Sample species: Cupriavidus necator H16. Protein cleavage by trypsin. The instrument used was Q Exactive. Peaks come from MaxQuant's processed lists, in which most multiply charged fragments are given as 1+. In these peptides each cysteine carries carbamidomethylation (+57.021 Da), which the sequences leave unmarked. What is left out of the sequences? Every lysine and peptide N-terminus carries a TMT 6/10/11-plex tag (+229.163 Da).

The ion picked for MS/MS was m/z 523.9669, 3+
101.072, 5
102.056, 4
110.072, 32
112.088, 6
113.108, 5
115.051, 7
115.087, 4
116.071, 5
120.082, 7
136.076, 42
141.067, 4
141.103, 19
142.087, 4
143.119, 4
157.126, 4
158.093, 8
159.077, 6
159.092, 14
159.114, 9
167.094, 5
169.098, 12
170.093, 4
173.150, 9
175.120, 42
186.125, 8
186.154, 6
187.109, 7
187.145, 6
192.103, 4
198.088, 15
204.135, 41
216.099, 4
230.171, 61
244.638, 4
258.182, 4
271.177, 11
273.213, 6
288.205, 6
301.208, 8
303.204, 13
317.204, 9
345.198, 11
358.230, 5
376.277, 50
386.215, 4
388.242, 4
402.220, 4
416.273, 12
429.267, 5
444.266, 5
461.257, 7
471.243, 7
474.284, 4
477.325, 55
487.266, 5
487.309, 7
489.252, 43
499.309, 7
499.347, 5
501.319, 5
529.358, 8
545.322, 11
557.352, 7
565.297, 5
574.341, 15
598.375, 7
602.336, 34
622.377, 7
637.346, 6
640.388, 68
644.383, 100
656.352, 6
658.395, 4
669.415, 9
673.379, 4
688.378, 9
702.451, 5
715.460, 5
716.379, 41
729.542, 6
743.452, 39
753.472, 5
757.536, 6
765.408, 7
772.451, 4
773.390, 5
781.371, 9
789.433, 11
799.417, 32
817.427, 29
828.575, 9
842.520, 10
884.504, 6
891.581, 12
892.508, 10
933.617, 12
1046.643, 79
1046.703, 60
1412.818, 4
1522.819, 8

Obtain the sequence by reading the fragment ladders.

The precursor at m/z 523.9669, charge 3+, has a neutral mass of 1568.879 Da.

Reading from the C-terminal end, the y series starts at water plus a proton (19.018):
y1 376.277: +357.259 = K(+229.16)
y2 477.325: +101.048 = T
y3 640.388: +163.063 = Y
y4 753.472: +113.084 = L/I
Between the last y ion and the whole peptide (MH+): 816.41 = an open gap

The b series goes from the N-terminus, and its starting value is a proton (1.007):
b1 345.198: +344.191 = D with the terminal +229.16
b2 402.220: +57.022 = G
b3 489.252: +87.032 = S
b4 602.336: +113.084 = L/I
b5 716.379: +114.043 = N
b6 817.427: +101.048 = T

The matching sequence is DGSINTLYTK, which has a calculated mass of 1568.882 Da. The masses do not tell L from I, so that choice is not read from the ladders.

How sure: near certain, 99%
Marked peaks: 376.277: y1, 477.325: y2, 640.388: y3, 753.472: y4, 345.198: b1, 402.220: b2, 489.252: b3, 602.336: b4, 716.379: b5, 817.427: b6, 622.377: y3-H2O, 471.243: b3-H2O, 799.417: b6-H2O, 317.204: a1, 461.257: a3, 574.341: a4, 789.433: a6, 136.076: imm. Y, 230.171: whole tag